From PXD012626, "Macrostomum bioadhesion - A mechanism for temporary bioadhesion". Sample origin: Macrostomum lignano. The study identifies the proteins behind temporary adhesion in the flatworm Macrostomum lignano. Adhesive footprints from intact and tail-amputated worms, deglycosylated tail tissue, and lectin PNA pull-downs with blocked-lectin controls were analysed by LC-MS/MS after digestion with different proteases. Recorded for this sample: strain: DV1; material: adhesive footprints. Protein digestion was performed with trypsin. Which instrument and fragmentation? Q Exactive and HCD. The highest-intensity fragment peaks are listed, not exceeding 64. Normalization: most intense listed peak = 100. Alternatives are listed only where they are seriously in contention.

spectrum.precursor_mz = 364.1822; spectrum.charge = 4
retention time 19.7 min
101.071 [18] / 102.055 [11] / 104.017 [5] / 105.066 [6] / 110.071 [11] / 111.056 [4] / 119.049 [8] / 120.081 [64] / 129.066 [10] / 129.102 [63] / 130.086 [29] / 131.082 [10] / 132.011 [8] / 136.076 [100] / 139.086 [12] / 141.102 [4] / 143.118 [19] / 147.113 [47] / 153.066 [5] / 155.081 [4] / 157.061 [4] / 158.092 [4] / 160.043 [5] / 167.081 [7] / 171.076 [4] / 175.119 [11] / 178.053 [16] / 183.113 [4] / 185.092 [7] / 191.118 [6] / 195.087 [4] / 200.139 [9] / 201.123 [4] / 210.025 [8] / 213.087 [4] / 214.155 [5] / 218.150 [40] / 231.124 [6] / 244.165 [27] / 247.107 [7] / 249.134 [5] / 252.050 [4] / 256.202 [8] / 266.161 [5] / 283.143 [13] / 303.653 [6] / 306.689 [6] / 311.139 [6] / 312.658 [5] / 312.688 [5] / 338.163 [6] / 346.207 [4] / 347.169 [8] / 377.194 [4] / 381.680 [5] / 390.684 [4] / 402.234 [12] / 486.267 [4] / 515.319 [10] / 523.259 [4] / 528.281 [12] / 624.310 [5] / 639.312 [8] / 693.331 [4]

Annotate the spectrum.
101.071 (Q immonium); 102.055 (E immonium); 110.071 (H immonium); 120.081 (F immonium); 129.066 (internal GA); 129.102 (y1-18); 130.086 (y1-17); 136.076 (Y immonium); 147.113 (y1); 183.113 (y3^2); 195.087 (internal HG); 200.139 (y2-18); 201.123 (y2-17); 218.150 (y2); 249.134 (b2-17); 266.161 (b2); 283.143 (internal YF-28); 303.653 (b6-18^2); 311.139 (internal YF); 312.658 (b6^2); 347.169 (b7-18^2); 377.194 (b4-17); 390.684 (b8-18^2); 523.259 (b5); 528.281 (y4); 624.310 (b6); 639.312 (y5-17); 693.331 (b7-18)

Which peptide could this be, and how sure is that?
KHGAETSSQYFAK
Confidence: firm

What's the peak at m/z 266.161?
The identity of the m/z 266.161 peak is b2: the first 2 residues (KH), charge 1+.

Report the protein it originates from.
Receptor protein-tyrosine kinase (A0A1I8GUD0), residues 1247 to 1259; the same sequence is also encoded elsewhere (other genes: 3).